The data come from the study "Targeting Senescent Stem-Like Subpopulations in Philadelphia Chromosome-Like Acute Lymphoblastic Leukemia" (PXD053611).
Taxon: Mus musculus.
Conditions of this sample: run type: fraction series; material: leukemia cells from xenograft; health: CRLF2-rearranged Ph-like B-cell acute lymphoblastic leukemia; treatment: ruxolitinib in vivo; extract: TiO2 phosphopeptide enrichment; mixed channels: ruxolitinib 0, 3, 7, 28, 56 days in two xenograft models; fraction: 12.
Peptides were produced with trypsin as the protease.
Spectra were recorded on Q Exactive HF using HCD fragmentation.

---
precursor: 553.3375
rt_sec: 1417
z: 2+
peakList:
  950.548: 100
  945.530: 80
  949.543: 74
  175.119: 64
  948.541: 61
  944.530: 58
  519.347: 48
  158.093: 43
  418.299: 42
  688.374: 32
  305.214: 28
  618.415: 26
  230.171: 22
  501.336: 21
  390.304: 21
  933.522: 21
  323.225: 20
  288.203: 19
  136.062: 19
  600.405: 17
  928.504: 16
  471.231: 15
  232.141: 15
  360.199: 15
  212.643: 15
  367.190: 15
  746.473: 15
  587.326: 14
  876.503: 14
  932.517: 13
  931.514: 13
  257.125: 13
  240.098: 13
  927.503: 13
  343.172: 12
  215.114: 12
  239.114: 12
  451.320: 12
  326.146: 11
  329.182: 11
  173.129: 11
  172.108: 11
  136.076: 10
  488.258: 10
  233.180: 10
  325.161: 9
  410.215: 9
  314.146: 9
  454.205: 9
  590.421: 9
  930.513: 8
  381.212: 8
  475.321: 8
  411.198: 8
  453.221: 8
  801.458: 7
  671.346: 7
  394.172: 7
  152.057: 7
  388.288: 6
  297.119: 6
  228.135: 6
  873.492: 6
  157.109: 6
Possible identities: {"[+304.2071]-ITVQQGR": "high, 99%"}
Theoretical neutral mass: 1104.6576 Da; Precursor mass error: +2.6 ppm; Share of listed intensity explained: 39%; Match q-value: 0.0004; Protein: Pre-mRNA 3'-end-processing factor FIP1 (Fip1l1, Q9D824); Protein positions: 210-216; Organism: Mus musculus
Peak labels: {"y1-H2O": 157.11, "y1-NH3": 158.09, "y1": 175.12, "y2-NH3": 215.11, "y2": 232.14, "whole tag": 305.21, "QQG internal": 314.15, "TVQ internal": 329.18, "y3-NH3": 343.17, "y3": 360.20, "a1": 390.30, "b1": 418.30, "y4-NH3": 471.23, "y4": 488.26, "b2-H2O": 501.34, "b2": 519.35, "y5": 587.33, "a3": 590.42, "b3-H2O": 600.41, "b3": 618.42, "y6-NH3": 671.35, "y6": 688.37, "b4": 746.47}